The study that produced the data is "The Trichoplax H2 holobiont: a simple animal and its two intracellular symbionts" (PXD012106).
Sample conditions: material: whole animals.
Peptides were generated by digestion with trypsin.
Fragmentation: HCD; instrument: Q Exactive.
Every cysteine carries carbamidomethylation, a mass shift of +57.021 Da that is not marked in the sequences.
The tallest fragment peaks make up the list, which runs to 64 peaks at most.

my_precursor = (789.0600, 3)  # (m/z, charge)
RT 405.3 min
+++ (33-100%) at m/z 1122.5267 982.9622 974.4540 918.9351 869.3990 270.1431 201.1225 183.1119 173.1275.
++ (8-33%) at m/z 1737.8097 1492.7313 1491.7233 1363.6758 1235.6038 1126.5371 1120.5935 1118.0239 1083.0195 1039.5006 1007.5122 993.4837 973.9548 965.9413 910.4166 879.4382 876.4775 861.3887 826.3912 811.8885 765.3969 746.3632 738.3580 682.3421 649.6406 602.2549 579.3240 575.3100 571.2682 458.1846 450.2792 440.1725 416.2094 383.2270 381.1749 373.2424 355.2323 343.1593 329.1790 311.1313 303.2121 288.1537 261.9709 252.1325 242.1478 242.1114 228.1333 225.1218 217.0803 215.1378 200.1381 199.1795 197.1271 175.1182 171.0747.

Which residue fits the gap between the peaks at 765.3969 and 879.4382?
Taking the difference yields 114.0413, in agreement with asparagine (N), residue mass 114.0429.

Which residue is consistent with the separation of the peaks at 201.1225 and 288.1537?
With a residue mass of 87.0320, serine (S) matches the gap of 87.0312.

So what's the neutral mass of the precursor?
2364.158 Da, the result of (m/z minus 1.00728) times 3.

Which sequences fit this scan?
LSSIQVDMQQLENNWEFRK
Assignment confidence: confident, 99%

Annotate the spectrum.
303.2121	y2 +RK
450.2792	y3 +F
579.3240	y4 +E
765.3969	y5 +W
879.4382	y6 +N
993.4837	y7 +N
1122.5267	y8 +E
1235.6038	y9 +L
1363.6758	y10 +Q
682.3421	y10 2+
1491.7233	y11 +Q
746.3632	y11 2+
811.8885	y12 2+ +M
1737.8097	y13 +D
869.3990	y13 2+
918.9351	y14 2+ +V
982.9622	y15 2+ +Q
1039.5006	y16 2+ +I
1083.0195	y17 2+ +S
1126.5371	y18 2+ +S
201.1225	b2 +LS
288.1537	b3 +S
910.4166	y14-NH3 2+
973.9548	y15-H2O 2+
974.4540	y15-NH3 2+
1118.0239	y18-NH3 2+
183.1119	b2-H2O
270.1431	b3-H2O
383.2270	b4-H2O
173.1275	a2
200.1381	internal-QV-CO
228.1333	internal-QV
242.1478	internal-IQ
329.1790	internal-SIQ
343.1593	internal-QVD
416.2094	internal-SSIQ
1492.7313	y11 isotope